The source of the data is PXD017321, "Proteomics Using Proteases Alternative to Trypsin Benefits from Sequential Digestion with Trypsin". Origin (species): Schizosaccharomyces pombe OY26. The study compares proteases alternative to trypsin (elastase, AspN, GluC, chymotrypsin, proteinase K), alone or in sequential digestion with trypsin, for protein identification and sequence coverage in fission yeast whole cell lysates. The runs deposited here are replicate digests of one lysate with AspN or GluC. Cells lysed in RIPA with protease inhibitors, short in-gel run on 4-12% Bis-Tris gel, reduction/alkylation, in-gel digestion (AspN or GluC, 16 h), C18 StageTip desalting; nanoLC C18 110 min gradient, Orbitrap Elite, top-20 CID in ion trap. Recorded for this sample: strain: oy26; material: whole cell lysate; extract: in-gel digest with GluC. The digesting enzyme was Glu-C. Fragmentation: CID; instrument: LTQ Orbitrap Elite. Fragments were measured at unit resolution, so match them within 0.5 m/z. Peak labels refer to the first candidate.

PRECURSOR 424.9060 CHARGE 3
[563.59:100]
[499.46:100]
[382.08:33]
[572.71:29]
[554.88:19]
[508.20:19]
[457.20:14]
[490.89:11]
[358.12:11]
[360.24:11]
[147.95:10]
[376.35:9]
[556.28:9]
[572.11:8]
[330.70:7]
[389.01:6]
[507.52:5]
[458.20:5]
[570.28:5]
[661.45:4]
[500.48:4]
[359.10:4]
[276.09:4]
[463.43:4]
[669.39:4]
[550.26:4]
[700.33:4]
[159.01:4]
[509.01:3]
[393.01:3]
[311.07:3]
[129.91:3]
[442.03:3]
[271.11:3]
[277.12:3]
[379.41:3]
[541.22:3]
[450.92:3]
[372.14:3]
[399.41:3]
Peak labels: 147.95 y1 | 276.09 y2 | 271.11 b2 | 358.12 b3 | 457.20 b4 | 556.28 b5 | 669.39 b6 | 499.46 b9^2 | 563.59 b10^2 | 700.33 y6-NH3
Top candidate: RNSVVLRGDKE
Certainty: almost certain
Mods: none | Mass error: +1.2 ppm | Cleavages seen: 7 of 10 | Protein: Vigilin 1 (vgl1, O59810) | Position in protein: 1021-1031 | Species: Schizosaccharomyces pombe | Neutral mass: 1271.696 Da | Residues whose order the peaks leave open: R1-N2, R7-D9